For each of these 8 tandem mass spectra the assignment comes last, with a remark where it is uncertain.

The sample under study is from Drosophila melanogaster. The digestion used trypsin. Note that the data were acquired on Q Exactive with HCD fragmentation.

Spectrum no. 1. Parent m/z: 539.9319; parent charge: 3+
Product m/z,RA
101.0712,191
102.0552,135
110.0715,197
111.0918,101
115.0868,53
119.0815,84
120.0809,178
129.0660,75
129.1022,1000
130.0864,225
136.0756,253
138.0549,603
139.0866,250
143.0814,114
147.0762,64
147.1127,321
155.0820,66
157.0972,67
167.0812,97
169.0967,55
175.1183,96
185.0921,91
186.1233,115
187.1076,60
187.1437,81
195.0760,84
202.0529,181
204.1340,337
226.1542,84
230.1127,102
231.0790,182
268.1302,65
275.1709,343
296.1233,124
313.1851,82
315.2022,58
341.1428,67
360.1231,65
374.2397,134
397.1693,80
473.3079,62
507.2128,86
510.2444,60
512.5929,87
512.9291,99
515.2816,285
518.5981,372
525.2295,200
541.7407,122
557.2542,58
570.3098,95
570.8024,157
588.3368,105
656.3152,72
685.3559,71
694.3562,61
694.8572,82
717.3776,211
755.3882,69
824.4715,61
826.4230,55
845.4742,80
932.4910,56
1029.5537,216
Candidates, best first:
1) [Formyl]-AMETQPSKEDVVAGK	85%
Calculated monoisotopic mass: 1616.7716 Da
Precursor neutral mass: 1616.774 Da
Fragment annotation: 129.1022 -> y1-H2O, 275.1709 -> y3, 204.1340 -> y2, 147.1127 -> y1, 515.2816 -> y10 2+, 130.0864 -> y1-NH3, 1029.5537 -> y10, 717.3776 -> y7, 101.0712 -> immonium Q, 231.0790 -> b2, 570.8024 -> y11-NH3 2+, 102.0552 -> immonium E, 374.2397 -> y4, 186.1233 -> y2-H2O, 588.3368 -> y6, 570.3098 -> y11-H2O 2+, 507.2128 -> b9-NH3 2+, 313.1851 -> PSK internal, 694.8572 -> y13 2+ 13C, 845.4742 -> y8, 685.3559 -> y13-H2O 2+, 360.1231 -> b3, 473.3079 -> y5, 694.3562 -> y13 2+, 187.1076 -> y2-NH3, 557.2542 -> PSKED internal

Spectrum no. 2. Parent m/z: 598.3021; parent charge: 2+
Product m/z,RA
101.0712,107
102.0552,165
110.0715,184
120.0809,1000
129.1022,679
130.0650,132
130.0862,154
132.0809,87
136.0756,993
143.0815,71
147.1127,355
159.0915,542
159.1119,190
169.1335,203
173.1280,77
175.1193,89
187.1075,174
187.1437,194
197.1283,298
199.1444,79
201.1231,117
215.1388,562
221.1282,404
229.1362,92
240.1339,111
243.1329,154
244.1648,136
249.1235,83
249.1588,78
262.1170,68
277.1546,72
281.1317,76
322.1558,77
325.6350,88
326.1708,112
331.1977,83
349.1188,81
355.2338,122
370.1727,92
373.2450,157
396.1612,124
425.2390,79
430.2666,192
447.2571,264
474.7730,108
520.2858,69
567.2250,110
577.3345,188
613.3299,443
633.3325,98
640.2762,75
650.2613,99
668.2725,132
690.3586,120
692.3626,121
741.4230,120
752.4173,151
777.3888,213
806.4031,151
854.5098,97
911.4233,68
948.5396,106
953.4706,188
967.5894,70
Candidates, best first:
1) ELFNDFGP[Oxidation]IK	75%
Precursor neutral mass: 1194.590 Da
Fragment annotation: 120.0809 -> immonium F, 129.1022 -> y1-H2O, 215.1388 -> a2, 147.1127 -> y1, 430.2666 -> y4, 577.3345 -> y5, 953.4706 -> y8, 102.0552 -> a1, 373.2450 -> y3, 243.1329 -> b2, 130.0862 -> y1-NH3, 806.4031 -> y7, 355.2338 -> y3-H2O, 692.3626 -> y6

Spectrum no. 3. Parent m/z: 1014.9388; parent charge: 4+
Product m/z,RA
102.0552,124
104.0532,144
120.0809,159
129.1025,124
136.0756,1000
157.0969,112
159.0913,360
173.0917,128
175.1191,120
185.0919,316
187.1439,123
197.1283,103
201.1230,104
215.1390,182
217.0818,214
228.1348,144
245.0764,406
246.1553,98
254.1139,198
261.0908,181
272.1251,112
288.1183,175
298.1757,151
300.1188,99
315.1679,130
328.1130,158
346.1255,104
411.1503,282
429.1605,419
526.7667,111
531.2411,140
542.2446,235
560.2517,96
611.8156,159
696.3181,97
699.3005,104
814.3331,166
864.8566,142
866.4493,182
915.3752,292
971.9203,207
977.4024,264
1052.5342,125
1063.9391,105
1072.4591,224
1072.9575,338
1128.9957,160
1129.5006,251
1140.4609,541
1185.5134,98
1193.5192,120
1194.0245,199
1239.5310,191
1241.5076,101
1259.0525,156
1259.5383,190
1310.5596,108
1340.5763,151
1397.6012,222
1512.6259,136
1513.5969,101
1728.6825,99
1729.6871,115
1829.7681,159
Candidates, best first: no reliable match
Precursor neutral mass: 4055.726 Da

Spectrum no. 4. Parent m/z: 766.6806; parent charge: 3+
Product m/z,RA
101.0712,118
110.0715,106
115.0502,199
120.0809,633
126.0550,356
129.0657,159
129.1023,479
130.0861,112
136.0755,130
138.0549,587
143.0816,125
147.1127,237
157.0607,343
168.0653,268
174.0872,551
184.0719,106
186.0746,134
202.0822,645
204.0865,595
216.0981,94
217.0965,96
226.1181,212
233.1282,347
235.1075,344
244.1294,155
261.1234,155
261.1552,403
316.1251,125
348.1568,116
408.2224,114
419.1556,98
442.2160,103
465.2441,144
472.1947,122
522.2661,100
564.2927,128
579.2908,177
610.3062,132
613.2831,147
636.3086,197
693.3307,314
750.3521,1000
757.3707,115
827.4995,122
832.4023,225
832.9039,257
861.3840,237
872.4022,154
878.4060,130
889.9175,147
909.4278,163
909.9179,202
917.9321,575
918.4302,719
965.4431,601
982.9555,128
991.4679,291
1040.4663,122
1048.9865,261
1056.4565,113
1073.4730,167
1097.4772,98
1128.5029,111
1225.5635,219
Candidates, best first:
1) NSNFGN[Deamidated]NRPAPYSQGGGGGGFNK	70%
2) NSNFGNN[Deamidated]RPAPYSQGGGGGGFNK	15%
3) NSN[Deamidated]FGNNRPAPYSQGGGGGGFNK	10%
Too few site-determining ions to place the modification firmly.
Precursor neutral mass: 2297.020 Da
Fragment annotation for the leading candidate: 750.3521 -> y9, 918.4302 -> y19 2+, 202.0822 -> b2, 120.0809 -> immonium F, 965.4431 -> y11, 174.0872 -> a2, 129.1023 -> y1-H2O, 261.1552 -> y2, 233.1282 -> y4 2+, 693.3307 -> y8, 1048.9865 -> y21 2+, 832.9039 -> y17 2+ 13C, 147.1127 -> y1, 861.3840 -> y10-NH3, 832.4023 -> y17 2+, 1225.5635 -> y13, 909.9179 -> y19-NH3 2+, 115.0502 -> GG internal, 636.3086 -> y7, 579.2908 -> y6, 1073.4730 -> b10, 909.4278 -> y19-H2O 2+, 261.1234 -> PY internal, 244.1294 -> y2-NH3, 613.2831 -> y13 2+, 889.9175 -> y18 2+, 465.2441 -> y4, 136.0755 -> immonium Y, 878.4060 -> y10, 982.9555 -> y20-H2O 2+, 316.1251 -> b3, 1040.4663 -> y21-NH3 2+, 101.0712 -> immonium Q, 348.1568 -> PYS internal, 408.2224 -> y3, 1056.4565 -> b10-NH3, 130.0861 -> y1-NH3, 1128.5029 -> y12, 184.0719 -> b2-H2O, 522.2661 -> y5, 216.0981 -> SQ internal

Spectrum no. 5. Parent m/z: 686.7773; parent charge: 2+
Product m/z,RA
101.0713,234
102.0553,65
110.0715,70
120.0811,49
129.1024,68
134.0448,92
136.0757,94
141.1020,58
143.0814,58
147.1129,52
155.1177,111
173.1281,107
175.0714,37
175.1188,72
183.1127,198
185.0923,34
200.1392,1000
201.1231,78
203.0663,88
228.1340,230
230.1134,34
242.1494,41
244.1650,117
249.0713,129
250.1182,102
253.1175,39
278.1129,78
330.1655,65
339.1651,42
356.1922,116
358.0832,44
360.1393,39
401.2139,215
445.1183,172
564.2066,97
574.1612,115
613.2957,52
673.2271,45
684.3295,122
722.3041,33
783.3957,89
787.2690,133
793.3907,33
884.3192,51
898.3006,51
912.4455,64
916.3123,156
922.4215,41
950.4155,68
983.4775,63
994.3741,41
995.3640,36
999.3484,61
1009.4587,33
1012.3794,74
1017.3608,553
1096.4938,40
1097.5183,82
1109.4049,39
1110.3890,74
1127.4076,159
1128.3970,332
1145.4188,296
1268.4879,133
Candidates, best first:
1) NLQTENVESSDD with a sodium ion in place of a proton (+21.982 Da); the site is not settled	90%
Precursor neutral mass: 1371.540 Da
Fragment annotation: 200.1392 -> a2, 1017.3608 -> y9, 1128.3970 -> y10-NH3, 1145.4188 -> y10, 101.0713 -> immonium Q, 228.1340 -> b2, 1127.4076 -> y10-H2O, 916.3123 -> y8, 787.2690 -> y7, 249.0713 -> y2, 356.1922 -> b3, 574.1612 -> y5, 134.0448 -> y1, 203.0663 -> SD internal, 950.4155 -> b8, 102.0553 -> immonium E, 999.3484 -> y9-H2O, 898.3006 -> y8-H2O, 673.2271 -> y6, 339.1651 -> b3-NH3, 242.1494 -> LQ internal, 922.4215 -> a8, 175.0714 -> SS internal, 230.1134 -> QT internal

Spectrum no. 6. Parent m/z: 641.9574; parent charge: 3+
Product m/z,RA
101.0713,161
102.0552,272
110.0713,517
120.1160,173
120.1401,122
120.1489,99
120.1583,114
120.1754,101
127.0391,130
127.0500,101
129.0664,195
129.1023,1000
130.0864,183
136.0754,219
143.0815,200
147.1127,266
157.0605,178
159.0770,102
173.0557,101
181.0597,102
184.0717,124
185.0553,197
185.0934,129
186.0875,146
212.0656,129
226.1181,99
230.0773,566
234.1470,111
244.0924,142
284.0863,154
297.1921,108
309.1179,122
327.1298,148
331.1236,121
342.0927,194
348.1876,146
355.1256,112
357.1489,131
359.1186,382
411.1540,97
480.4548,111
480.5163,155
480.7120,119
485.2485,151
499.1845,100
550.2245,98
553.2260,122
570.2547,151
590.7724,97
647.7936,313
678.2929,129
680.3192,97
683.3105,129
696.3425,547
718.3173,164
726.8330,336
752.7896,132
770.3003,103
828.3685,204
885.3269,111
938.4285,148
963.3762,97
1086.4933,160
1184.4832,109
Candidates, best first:
1) N[Deamidated]NELSAGGGGQNQPNHSNK	50%
2) NN[Deamidated]ELSAGGGGQNQPNHSNK	40%
Precursor neutral mass: 1922.850 Da
Fragment annotation for the leading candidate: 129.1023 -> y1-H2O, 230.0773 -> b2, 696.3425 -> y6, 110.0713 -> immonium H, 359.1186 -> b3, 726.8330 -> y15 2+, 647.7936 -> y13 2+, 102.0552 -> immonium E, 147.1127 -> y1, 342.0927 -> b3-NH3, 130.0864 -> y1-NH3, 718.3173 -> y15-NH3 2+, 101.0713 -> immonium Q, 485.2485 -> y4, 938.4285 -> y8, 186.0875 -> AGG internal, 348.1876 -> y3, 357.1489 -> GGQN internal, 683.3105 -> y14 2+, 212.0656 -> b2-H2O, 331.1236 -> a3, 590.7724 -> y11 2+

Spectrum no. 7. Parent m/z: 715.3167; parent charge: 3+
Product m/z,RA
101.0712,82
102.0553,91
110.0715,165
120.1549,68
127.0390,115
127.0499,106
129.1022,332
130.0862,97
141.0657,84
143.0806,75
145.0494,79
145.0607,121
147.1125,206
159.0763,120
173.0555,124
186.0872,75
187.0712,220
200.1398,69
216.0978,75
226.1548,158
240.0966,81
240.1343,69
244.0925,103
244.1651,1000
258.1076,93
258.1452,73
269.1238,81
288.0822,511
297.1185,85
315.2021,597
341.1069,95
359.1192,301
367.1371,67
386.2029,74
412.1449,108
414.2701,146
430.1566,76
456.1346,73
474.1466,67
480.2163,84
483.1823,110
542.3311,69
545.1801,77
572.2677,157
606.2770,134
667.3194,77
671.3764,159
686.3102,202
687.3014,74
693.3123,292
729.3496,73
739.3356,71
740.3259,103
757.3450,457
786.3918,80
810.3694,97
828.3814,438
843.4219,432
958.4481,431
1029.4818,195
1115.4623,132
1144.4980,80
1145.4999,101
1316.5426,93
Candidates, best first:
1) KEQGEGGAAN[Deamidated]GDADGDEQVAPK	90%
Calculated monoisotopic mass: 2142.9301 Da
Precursor neutral mass: 2142.928 Da
Fragment annotation: 244.1651 -> y2, 315.2021 -> y3, 288.0822 -> N[Deamidated]GD internal, 757.3450 -> b8, 828.3814 -> b9, 843.4219 -> y8, 958.4481 -> y9, 129.1022 -> y1-H2O, 359.1192 -> AN[Deamidated]GD internal, 187.0712 -> GE internal, 147.1125 -> y1, 686.3102 -> b7, 1029.4818 -> y10, 671.3764 -> y6, 226.1548 -> y2-H2O, 572.2677 -> b5, 414.2701 -> y4, 1115.4623 -> b12, 173.0555 -> N[Deamidated]G internal, 145.0607 -> N[Deamidated]G-CO internal, 159.0763 -> GE-CO internal, 244.0925 -> GEG internal, 740.3259 -> b8-NH3, 1145.4999 -> y11 13C, 810.3694 -> b9-H2O, 130.0862 -> y1-NH3, 258.1076 -> EQ internal, 1316.5426 -> y13, 102.0553 -> immonium E, 101.0712 -> immonium Q, 240.0966 -> EQ-H2O internal, 786.3918 -> y7, 1144.4980 -> y11, 430.1566 -> GDEQ internal, 143.0806 -> AA internal, 186.0872 -> QG internal, 386.2029 -> b3, 258.1452 -> b2, 729.3496 -> a8, 739.3356 -> b8-H2O, 542.3311 -> y5, 240.1343 -> b2-H2O

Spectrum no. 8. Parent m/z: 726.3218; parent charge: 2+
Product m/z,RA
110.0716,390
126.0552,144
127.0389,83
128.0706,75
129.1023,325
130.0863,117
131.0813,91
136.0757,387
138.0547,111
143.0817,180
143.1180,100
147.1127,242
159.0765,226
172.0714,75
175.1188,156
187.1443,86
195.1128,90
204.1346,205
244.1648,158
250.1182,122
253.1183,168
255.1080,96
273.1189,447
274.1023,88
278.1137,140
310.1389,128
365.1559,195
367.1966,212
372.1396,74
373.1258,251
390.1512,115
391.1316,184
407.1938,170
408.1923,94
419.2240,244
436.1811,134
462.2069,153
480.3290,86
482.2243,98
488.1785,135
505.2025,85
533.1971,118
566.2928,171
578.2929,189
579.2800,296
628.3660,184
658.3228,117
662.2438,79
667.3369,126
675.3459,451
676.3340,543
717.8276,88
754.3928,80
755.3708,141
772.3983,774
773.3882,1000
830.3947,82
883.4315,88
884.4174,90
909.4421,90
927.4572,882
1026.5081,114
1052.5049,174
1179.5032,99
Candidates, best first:
1) TGNYN[Deamidated]EPPPNYGK	80%
2) TGNYNEPPPN[Deamidated]YGK	15%
Too few site-determining ions to place the modification firmly.
Precursor neutral mass: 1450.629 Da
Fragment annotation for the leading candidate: 772.3983 -> y7, 675.3459 -> y6, 273.1189 -> b3, 136.0757 -> immonium Y, 129.1023 -> y1-H2O, 147.1127 -> y1, 159.0765 -> b2, 367.1966 -> y3, 204.1346 -> y2, 578.2929 -> y5, 755.3708 -> y7-NH3, 436.1811 -> b4, 533.1971 -> b5-H2O, 658.3228 -> y6-NH3, 130.0863 -> y1-NH3, 255.1080 -> b3-H2O, 131.0813 -> a2, 884.4174 -> y8-NH3, 883.4315 -> y8-H2O, 662.2438 -> b6-H2O